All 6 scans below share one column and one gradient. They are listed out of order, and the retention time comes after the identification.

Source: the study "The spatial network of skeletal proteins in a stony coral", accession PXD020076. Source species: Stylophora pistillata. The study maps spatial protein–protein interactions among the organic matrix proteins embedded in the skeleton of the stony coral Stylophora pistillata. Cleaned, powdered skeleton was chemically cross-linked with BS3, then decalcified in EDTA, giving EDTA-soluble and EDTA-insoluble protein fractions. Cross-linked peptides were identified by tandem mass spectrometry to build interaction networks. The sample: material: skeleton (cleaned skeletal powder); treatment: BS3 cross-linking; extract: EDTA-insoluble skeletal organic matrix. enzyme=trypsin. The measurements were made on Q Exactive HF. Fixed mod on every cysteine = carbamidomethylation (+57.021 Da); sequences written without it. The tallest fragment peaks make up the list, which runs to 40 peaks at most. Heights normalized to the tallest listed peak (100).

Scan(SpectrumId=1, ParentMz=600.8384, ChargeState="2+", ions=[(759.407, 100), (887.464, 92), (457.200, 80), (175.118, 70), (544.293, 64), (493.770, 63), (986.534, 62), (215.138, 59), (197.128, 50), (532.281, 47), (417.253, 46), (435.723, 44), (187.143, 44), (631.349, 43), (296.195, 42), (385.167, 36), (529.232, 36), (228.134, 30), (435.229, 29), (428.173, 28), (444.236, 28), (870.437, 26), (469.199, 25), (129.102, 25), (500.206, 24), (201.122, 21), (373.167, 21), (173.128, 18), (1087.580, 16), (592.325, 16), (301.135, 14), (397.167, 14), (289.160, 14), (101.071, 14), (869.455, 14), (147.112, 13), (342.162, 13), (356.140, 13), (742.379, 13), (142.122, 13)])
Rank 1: ITVQQVDKNR, firm
Ions assigned:
101.071 → imm Q
173.128 → TV-CO internal
175.118 → y1
187.143 → a2
197.128 → b2-H2O
201.122 → TV internal
215.138 → b2
228.134 → VQ internal
289.160 → y2
296.195 → b3-H2O
417.253 → y3
435.229 → y7-H2O++
435.723 → y7-NH3++
444.236 → y7++
493.770 → y8++
532.281 → y4
544.293 → y9++
592.325 → precursor-NH3++
631.349 → y5
742.379 → y6-NH3
759.407 → y6
869.455 → y7-H2O
870.437 → y7-NH3
887.464 → y7
986.534 → y8
1087.580 → y9
Retention time: 30.4 min

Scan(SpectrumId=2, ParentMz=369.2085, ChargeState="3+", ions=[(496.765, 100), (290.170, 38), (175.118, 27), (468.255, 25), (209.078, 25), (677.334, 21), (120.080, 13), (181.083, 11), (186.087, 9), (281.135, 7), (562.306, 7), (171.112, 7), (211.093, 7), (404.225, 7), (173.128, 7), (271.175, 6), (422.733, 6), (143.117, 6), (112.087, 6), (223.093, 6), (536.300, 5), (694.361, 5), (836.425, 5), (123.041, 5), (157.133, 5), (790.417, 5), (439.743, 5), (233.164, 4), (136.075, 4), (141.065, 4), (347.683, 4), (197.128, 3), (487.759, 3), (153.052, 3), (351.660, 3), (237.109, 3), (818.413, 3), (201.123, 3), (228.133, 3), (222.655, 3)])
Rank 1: LGGAIDFTRR, firm
Ions assigned:
112.087 → imm R-NH3
120.080 → imm F
143.117 → a2
171.112 → b2
175.118 → y1
186.087 → GGA internal
228.133 → b3
290.170 → y4++
347.683 → y5++
404.225 → y6++
439.743 → y7++
468.255 → y8++
487.759 → y9-H2O++
496.765 → y9++
562.306 → y4-NH3
677.334 → y5-NH3
694.361 → y5
790.417 → y6-NH3
Retention time: 50.6 min

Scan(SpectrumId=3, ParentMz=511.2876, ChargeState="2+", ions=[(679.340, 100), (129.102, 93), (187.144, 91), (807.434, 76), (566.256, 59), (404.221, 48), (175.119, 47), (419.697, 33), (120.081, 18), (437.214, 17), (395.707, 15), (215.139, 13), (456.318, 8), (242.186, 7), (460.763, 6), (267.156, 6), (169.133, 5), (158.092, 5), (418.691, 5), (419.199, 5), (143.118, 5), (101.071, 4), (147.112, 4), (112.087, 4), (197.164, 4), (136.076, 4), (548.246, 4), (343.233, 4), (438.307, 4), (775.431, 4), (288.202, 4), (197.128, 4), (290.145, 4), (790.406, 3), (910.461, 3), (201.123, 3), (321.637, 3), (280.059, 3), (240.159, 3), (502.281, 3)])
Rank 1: TLKIEFDR, firm
Ions assigned:
112.087 → imm R-NH3
120.081 → imm F
158.092 → y1-NH3
175.119 → y1
187.144 → a2
197.128 → b2-H2O
215.139 → b2
242.186 → LK internal
290.145 → y2
343.233 → b3
395.707 → y6-NH3++
404.221 → y6++
419.199 → y3-H2O
437.214 → y3
438.307 → b4-H2O
456.318 → b4
460.763 → y7++
502.281 → precursor-H2O++
548.246 → y4-H2O
566.256 → y4
679.340 → y5
790.406 → y6-NH3
807.434 → y6
Retention time: 56.5 min

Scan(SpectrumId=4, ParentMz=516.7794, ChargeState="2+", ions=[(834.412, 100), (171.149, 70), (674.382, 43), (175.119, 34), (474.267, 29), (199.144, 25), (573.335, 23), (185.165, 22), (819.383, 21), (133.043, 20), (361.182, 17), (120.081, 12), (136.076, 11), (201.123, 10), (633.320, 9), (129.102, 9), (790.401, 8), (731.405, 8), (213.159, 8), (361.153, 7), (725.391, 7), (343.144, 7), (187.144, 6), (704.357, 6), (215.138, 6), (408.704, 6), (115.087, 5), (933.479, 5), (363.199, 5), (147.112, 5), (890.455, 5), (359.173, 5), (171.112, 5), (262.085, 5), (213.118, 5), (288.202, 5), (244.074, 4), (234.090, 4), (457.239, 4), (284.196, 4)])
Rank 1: VVCTVIGER, firm
Ions assigned:
133.043 → imm C(cam)
171.112 → IG internal
171.149 → a2
175.119 → y1
185.165 → VI-CO internal
199.144 → b2
201.123 → TV internal
213.159 → VI internal
234.090 → CT-CO internal
244.074 → CT-H2O internal
262.085 → CT internal
343.144 → VCT-H2O internal
359.173 → b3
361.153 → VCT internal
361.182 → y3
408.704 → y7-H2O++
457.239 → y4-NH3
474.267 → y4
573.335 → y5
674.382 → y6
834.412 → y7
933.479 → y8
Retention time: 42.4 min

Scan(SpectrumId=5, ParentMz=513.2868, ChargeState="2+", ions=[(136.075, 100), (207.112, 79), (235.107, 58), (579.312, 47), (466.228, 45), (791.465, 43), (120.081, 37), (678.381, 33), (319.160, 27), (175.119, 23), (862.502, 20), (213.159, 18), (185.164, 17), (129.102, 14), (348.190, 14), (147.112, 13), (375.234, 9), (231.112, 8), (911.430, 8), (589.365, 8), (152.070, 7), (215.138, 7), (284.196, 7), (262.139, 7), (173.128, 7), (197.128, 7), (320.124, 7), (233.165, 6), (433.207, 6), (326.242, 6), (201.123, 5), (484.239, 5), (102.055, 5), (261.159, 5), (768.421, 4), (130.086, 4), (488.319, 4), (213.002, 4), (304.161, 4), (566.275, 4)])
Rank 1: YALVIFGDK, firm
Ions assigned:
120.081 → imm F
129.102 → y1-H2O
130.086 → y1-NH3
136.075 → imm Y
147.112 → y1
185.164 → LV-CO internal
207.112 → a2
213.159 → LV internal
233.165 → IF-CO internal
235.107 → b2
261.159 → IF internal
262.139 → y2
284.196 → ALV internal
319.160 → y3
320.124 → FGD internal
326.242 → LVI internal
348.190 → b3
433.207 → IFGD internal
466.228 → y4
579.312 → y5
678.381 → y6
791.465 → y7
862.502 → y8
Retention time: 89.2 min

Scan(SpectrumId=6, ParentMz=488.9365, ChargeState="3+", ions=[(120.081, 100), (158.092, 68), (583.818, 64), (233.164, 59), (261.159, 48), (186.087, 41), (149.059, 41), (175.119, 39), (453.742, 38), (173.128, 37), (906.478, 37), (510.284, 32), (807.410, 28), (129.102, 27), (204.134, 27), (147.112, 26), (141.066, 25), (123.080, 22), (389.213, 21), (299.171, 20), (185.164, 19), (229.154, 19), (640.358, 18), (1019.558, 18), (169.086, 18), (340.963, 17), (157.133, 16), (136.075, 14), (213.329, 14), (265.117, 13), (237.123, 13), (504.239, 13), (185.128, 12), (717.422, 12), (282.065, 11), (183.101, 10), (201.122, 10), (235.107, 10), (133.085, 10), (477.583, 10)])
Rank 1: NALFIVFRDGQGK, firm
Ions assigned:
120.081 → imm F
129.102 → y1-H2O
147.112 → y1
157.133 → AL-CO internal
158.092 → a2
185.128 → AL internal
186.087 → b2
204.134 → y2
233.164 → LF-CO internal
261.159 → LF internal
299.171 → b3
389.213 → y4
453.742 → y8++
504.239 → y5
510.284 → y9++
583.818 → y10++
640.358 → y11++
807.410 → y7
906.478 → y8
1019.558 → y9
Retention time: 85.9 min